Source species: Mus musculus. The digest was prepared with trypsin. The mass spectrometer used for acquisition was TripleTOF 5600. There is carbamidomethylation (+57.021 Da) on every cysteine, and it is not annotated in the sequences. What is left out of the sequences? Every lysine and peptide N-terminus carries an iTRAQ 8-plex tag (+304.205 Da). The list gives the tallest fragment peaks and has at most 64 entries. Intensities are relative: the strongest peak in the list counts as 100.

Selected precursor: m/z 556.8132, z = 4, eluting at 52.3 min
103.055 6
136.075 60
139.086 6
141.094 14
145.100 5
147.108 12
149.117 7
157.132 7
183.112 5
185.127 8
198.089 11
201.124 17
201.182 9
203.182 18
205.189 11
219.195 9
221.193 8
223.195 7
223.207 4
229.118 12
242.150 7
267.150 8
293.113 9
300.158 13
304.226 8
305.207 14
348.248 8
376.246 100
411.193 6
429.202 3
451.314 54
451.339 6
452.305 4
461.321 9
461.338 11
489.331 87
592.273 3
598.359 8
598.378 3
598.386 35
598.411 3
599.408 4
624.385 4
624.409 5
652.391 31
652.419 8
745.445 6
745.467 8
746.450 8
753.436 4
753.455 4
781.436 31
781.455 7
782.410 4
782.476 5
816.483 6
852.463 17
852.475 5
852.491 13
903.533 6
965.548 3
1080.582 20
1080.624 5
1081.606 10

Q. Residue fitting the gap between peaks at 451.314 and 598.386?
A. Observed 147.072, residue mass 147.068, matched to phenylalanine (F).

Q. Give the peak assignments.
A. 136.08 -> imm Y; 157.13 -> AL-CO internal; 185.13 -> AL internal; 229.12 -> LD internal; 242.15 -> LQ internal; 293.11 -> YE internal; 348.25 -> a1; 376.25 -> b1; 451.31 -> y1; 461.34 -> a2; 489.33 -> b2; 598.39 -> y2; 624.41 -> a3; 652.39 -> b3; 745.45 -> y3; 753.44 -> a4; 781.44 -> b4; 816.48 -> y4; 852.48 -> b5; 903.53 -> y5; 965.55 -> b6; 1080.58 -> b7

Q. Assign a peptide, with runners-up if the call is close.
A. ALYEALDLQSAFFK, probability 99%

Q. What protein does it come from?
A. Farnesyl pyrophosphate synthase (Fdps, Q920E5), residues 303 to 316.